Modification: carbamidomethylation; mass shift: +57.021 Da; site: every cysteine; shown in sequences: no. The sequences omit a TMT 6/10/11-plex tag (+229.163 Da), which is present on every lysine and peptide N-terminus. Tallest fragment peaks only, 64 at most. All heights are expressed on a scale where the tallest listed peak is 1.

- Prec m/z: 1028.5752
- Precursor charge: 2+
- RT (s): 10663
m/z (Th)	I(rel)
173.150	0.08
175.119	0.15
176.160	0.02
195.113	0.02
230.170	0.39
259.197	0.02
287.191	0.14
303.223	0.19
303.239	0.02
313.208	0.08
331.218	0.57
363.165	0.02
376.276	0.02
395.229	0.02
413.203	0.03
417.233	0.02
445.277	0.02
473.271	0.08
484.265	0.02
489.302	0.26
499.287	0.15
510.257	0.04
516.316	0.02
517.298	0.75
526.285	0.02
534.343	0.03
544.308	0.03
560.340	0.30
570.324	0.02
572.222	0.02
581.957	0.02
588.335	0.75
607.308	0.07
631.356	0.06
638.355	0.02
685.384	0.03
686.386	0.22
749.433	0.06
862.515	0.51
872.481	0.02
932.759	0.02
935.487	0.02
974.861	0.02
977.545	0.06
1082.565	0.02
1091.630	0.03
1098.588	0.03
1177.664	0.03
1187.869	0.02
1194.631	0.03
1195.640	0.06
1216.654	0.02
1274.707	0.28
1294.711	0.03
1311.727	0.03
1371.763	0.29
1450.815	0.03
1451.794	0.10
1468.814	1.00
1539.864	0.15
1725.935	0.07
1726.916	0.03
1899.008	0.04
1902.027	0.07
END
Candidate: TWAPPPSIDLTNFLVR [almost certain]
Elemental formula: C94[13C]4H151N22[15N]O25
Calculated mass: 2055.1356 Da
Precursor mass error: +0.1 ppm
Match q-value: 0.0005
Protein: Fibronectin (FN1, P02751)
Residues: 1377-1392
Stretches of unproven order: S7-I8, T11-N12, F13-V15
Peak labels: y1 (175.119), y4 (534.343), y6 (749.433), y7 (862.515), y8 (977.545), y10 (1177.664), y11 (1274.707), y12 (1371.763), y12++ (686.386), y13 (1468.814), y14 (1539.864), y15 (1725.935), b1 (331.218), b2 (517.298), b3 (588.335), b4 (685.384), b9 (1194.631), y5-NH3 (631.356), y13-H2O (1450.815), y13-NH3 (1451.794), b2-H2O (499.287), b3-H2O (570.324), a1 (303.223), a2 (489.302), a3 (560.340), PP internal (195.113), TNF internal (363.165), PPSI internal (395.229), PSID internal (413.203), PPSID internal (510.257), PSIDL internal (526.285), PPPSID internal (607.308), whole tag (230.170)

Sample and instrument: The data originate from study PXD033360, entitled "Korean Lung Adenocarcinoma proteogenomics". Sample from Homo sapiens. The sample: material: lung tissue; clinical group: never-smoker lung adenocarcinoma without EGFR or ALK alteration; extract: tryptic peptides, high-pH reversed-phase fraction, global proteome; fraction: 22. The peptides result from digestion with trypsin. Mass spectrometer Q Exactive, fragmentation HCD.